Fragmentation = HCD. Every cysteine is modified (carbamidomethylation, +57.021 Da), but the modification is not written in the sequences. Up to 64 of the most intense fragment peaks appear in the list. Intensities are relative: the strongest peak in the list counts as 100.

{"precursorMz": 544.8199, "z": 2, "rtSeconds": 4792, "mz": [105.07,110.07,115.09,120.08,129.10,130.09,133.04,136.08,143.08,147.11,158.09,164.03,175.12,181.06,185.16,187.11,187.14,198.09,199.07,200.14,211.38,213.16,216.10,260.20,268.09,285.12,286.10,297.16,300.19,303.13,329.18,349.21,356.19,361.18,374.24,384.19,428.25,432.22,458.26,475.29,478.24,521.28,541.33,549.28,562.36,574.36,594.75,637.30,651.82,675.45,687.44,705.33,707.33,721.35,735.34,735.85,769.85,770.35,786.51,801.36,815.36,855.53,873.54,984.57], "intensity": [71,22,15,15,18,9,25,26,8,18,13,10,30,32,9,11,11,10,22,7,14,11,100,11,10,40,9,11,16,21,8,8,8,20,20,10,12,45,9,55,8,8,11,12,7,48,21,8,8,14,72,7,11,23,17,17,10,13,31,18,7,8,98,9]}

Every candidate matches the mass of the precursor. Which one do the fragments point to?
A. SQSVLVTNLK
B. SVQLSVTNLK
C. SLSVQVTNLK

A: SQSVLVTNLK. Counting the matched b and y ions gives 10 for A, 7 for B and 5 for C.

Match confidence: almost certain, 99%
Explained peaks: y1-H2O (129.10), y1-NH3 (130.09), y1 (147.11), VL-CO internal (185.16), SV internal (187.11), b2-H2O (198.09), b2-NH3 (199.07), VL internal (213.16), b2 (216.10), y2 (260.20), b3-H2O (285.12), b3-NH3 (286.10), SVL internal (300.19), b3 (303.13), TNL internal (329.18), y3 (374.24), b4-H2O (384.19), QSVL internal (428.25), y4-NH3 (458.26), y4 (475.29), y5 (574.36), y6 (687.44), y7 (786.51), y8-H2O (855.53), y8 (873.54), y9-NH3 (984.57)